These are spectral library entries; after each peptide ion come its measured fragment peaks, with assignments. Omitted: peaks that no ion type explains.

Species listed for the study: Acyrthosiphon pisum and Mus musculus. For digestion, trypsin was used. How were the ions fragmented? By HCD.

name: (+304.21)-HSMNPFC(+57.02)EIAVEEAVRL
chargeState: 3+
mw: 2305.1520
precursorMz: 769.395
mz: [110.071,120.081,305.215,387.699,436.225,442.274,716.394,774.389,815.464,886.501,999.587,1128.628,1288.659]
intensity: [100,49,14,26,16,9,9,26,11,26,10,10,15]
label: ["immonium H","immonium F","tag ion","b4 2+","b5 2+","b1","y6","b4","y7","y8","y9","y10","y11"]
Confidence: 99%

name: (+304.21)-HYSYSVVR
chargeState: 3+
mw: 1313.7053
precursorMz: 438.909
mz: [110.071,112.087,136.076,158.092,159.113,171.149,175.119,187.108,199.144,221.640,223.108,233.092,251.103,257.161,274.188,303.172,305.215,320.124,337.683,338.135,346.688,356.229,373.256,414.279,437.203,442.273,460.288,462.731,471.736,605.338,606.325,623.351,674.357,692.371,710.383,855.436,873.446]
intensity: [21,1,100,3,3,1,18,3,1,17,8,1,6,9,4,3,11,4,6,3,8,2,5,22,1,56,21,3,1,4,1,25,2,6,38,3,16]
label: ["immonium H","immonium R-NH3","immonium Y","y1-NH3","internal SV-CO","internal VV-CO","y1","internal SV","internal VV","b1 2+","internal YS-CO","internal YS-H2O","internal YS","y2-NH3","y2","b2 2+","tag ion","internal SYS-H2O","b3-H2O 2+","internal SYS","b3 2+","y3-NH3","y3","a1","internal SYSV","b1","y4","b5-H2O 2+","b5 2+","b2","y5-NH3","y5","b3-H2O","b3","y6","b4","y7"]
Confidence: 99%

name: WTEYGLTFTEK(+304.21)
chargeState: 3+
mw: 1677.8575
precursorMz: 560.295
mz: [120.081,136.076,159.092,203.103,213.087,221.092,221.129,231.098,231.113,249.124,254.150,260.140,270.124,272.161,281.680,288.134,305.215,350.135,399.166,417.176,435.224,451.183,451.320,456.263,562.352,580.363,637.262,663.401,681.410,750.345,810.468,828.479,833.383,834.385,911.516]
intensity: [100,10,31,12,4,3,14,9,4,5,3,3,5,3,6,5,9,3,5,3,2,3,64,2,8,41,3,2,30,2,5,4,3,3,3]
label: ["immonium F","immonium Y","immonium W","internal TE-CO","internal TE-H2O","internal YG","internal TF-CO","internal TE","internal TF-H2O","internal TF","internal GLT-H2O","a2","b2-H2O","internal GLT","y2-H2O 2+","b2","tag ion","internal EYG","b3-H2O","b3","internal YGLT","internal TEYG","y1","y5-H2O 2+","y2-H2O","y2","b5","y3-H2O","y3","b6","y4-H2O","y4","b7-H2O","b7-H2O isotope","y5-H2O"]
Confidence: 99%

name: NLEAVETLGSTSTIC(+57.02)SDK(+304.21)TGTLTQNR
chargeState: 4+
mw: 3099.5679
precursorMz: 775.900
mz: [175.119,187.144,200.140,201.087,211.108,215.139,228.135,305.215,357.177,428.215,518.269,527.284,631.353,661.890,719.403,732.402,739.359,757.374,762.920,789.422,833.929,834.428,842.935,890.470,899.477,950.001,993.517,1044.041,1116.068]
intensity: [19,13,76,8,10,8,51,14,26,24,16,9,13,29,17,9,15,11,36,30,10,11,100,27,34,22,26,11,21]
label: ["y1","internal TL-CO","a2","internal EA","b2-NH3","internal TL","b2","tag ion","b3","b4","y4","b5","y5","y9 2+","y10 2+","y6","b7-H2O","b7","y11 2+","y7","y12-H2O 2+","y12-NH3 2+","y12 2+","y8","y13 2+","y14 2+","y15 2+","y16 2+","y18 2+"]
Confidence: 99%

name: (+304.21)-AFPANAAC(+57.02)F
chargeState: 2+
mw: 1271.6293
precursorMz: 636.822
mz: [120.081,166.086,283.140,305.214,308.106,326.117,348.256,354.177,376.252,495.325,523.320,663.416,691.410,805.453,848.494,876.490,947.527]
intensity: [23,6,24,8,13,24,8,4,29,9,100,5,50,30,5,19,10]
label: ["immonium F","y1","internal PAN","tag ion","y2-H2O","y2","a1","internal PANA","b1","a2","b2","a4","b4","b5","a6","b6","b7"]
Confidence: 99%